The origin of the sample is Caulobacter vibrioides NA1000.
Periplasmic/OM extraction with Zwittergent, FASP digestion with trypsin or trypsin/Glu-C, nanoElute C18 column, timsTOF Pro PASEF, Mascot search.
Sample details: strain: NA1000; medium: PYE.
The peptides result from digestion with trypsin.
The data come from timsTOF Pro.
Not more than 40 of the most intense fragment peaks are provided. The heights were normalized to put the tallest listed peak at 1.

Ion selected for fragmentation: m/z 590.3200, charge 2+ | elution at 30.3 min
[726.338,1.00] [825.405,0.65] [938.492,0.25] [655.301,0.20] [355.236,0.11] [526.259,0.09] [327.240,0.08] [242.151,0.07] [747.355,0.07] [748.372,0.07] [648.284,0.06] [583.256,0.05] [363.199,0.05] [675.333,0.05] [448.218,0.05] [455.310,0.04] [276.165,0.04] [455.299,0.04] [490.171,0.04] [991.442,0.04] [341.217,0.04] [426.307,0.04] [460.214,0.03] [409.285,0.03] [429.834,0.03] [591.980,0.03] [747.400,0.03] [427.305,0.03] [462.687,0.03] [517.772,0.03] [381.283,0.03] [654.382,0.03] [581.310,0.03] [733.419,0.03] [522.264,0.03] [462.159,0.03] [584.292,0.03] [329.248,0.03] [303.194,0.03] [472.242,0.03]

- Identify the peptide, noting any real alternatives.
  AGLLVAEYSTR [firm, 99%]

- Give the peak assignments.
  m/z 276.17: y(2)
m/z 363.20: y(3)
m/z 526.26: y(4)
m/z 655.30: y(5)
m/z 726.34: y(6)
m/z 825.41: y(7)
m/z 938.49: y(8)
m/z 242.15: b(3)
m/z 355.24: b(4)
m/z 654.38: b(7)
m/z 517.77: y(9)-NH3^2
m/z 327.24: a(4)
m/z 581.31: precursor-H2O^2

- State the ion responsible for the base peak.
  At m/z 726.338: y(6), corresponding to the last 6 residues (AEYSTR), charge 1+.